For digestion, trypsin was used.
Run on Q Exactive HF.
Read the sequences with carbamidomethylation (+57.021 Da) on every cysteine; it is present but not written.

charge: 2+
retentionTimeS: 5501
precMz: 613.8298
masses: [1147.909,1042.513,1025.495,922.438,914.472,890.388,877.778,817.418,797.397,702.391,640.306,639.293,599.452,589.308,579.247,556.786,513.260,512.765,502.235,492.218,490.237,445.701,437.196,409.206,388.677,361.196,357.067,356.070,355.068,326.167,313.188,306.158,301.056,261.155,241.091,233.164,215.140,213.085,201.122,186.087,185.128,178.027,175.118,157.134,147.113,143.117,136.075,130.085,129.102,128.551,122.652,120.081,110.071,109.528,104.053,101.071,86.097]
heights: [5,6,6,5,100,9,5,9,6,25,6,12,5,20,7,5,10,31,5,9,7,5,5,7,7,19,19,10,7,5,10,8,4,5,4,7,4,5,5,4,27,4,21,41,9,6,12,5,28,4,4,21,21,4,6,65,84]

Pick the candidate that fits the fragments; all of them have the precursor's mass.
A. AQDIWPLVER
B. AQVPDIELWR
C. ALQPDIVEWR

C, peptide ALQPDIVEWR. b and y ions with a match: 1 for A, 2 for B and 10 for C.

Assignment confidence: very strong, 99%
Assignments: 86.097 -> imm. L/I; 101.071 -> imm. Q; 157.134 -> a2; 175.118 -> y1; 185.128 -> b2; 213.085 -> int. PD; 313.188 -> b3; 361.196 -> y2; 409.206 -> y6++; 490.237 -> y3; 512.765 -> y8-H2O++; 513.260 -> y8-NH3++; 589.308 -> y4; 702.391 -> y5; 817.418 -> y6; 914.472 -> y7; 1025.495 -> y8-NH3